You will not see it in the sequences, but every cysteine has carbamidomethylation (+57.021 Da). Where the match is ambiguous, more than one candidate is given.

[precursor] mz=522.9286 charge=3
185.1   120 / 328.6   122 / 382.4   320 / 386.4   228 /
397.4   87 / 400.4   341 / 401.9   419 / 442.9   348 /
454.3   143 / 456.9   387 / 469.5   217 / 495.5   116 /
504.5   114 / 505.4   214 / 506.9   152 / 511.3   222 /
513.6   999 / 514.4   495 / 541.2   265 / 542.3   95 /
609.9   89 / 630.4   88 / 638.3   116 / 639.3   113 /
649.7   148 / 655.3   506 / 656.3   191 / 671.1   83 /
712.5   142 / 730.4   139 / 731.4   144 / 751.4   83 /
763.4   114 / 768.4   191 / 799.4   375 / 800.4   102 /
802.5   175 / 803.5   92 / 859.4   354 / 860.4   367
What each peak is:
454.3 y4+
541.2 y5+ +S
655.3 y6+ +N
328.6 y6++
768.4 y7+ +I
671.1 y11++
799.4 b6+
400.4 b6++
456.9 b7++ +I
513.6 b8++ +N
638.3 y6-NH3+
751.4 y7-NH3+
542.3 y5+ M+1
656.3 y6+ M+1
800.4 b6+ M+1
Call: LLHQFCINSGYSK - 0.99
Molecular formula: C70H107N19O20S
Theoretical neutral mass: 1565.7660 Da
Share of listed intensity explained: 44%
Backbone bonds with an ion: 5 of 12
Residues whose order the peaks leave open: H3-C6, G10-K13

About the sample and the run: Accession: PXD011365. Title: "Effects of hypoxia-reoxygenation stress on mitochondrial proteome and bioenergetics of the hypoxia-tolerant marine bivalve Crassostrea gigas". Taxonomy: Magallana gigas. The sample: material: gill mitochondria; extract: phosphoprotein-enriched mitochondrial proteins. The protease here was trypsin. Fragment masses are of low resolution, good to about 0.5 m/z.